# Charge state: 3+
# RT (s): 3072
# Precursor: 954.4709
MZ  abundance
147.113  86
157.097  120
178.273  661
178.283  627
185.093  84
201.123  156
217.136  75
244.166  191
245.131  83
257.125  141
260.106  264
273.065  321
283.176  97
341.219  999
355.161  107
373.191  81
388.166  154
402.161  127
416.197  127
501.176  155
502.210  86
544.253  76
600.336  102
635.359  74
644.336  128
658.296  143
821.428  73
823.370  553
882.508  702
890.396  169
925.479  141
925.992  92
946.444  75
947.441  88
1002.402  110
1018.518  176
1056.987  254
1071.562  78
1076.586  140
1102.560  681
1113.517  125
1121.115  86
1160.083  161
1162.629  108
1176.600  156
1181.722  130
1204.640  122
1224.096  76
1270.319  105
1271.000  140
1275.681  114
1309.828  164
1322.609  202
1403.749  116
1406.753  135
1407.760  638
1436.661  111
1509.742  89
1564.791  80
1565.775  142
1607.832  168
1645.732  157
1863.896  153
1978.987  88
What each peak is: {"y1": 147.113, "b1": 157.097, "y2": 244.166, "AQG internal": 257.125, "y3": 341.219, "PAGE internal": 355.161, "MQQ internal": 388.166, "b3": 416.197, "MQQN internal": 502.210, "b4": 544.253, "b5": 658.296, "y8": 882.508, "y17^2": 925.479, "y19^2": 1018.518, "y10": 1076.586, "y21^2": 1102.560, "y11": 1204.640, "y12": 1275.681, "y13": 1403.749, "y15": 1607.832, "y18": 1978.987}
Suggested sequence: [Carbamyl]-LMQQNPAGELEGFQAQGHPPSLFPPK - 70%
Measured neutral mass: 2860.391 Da

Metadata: Species in the dataset: Homo sapiens and Mus musculus. The sample: genotype: JMJD5 wild type. Protein digestion was performed with trypsin. Which instrument and fragmentation? Orbitrap Fusion Lumos and HCD.